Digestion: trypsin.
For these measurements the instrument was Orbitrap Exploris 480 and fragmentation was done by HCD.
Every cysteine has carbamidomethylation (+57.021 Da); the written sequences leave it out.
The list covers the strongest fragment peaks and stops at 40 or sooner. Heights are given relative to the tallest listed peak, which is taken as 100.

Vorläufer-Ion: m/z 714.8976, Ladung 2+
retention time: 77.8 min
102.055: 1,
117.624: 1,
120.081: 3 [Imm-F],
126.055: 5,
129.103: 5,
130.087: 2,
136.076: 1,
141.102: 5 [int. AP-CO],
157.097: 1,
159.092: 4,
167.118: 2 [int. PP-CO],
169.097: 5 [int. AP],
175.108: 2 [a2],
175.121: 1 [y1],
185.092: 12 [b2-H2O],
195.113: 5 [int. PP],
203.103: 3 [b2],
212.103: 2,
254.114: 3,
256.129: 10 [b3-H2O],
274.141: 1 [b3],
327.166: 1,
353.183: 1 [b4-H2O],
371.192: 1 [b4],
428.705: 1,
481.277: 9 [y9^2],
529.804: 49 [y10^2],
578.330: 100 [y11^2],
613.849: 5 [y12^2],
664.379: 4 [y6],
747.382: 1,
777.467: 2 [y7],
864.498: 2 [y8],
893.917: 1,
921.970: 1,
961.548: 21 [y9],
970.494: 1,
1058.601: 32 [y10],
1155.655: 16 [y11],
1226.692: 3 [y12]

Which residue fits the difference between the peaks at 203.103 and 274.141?
The gap is 71.038, which matches alanine (A), residue mass 71.037.

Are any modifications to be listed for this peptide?
No, there is none to report.

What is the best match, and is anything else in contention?
TTAPPPSLSAAFLR (firm, 99%)

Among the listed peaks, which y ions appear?
y1, y6, y7, y8, y9, y10, y11 and y12.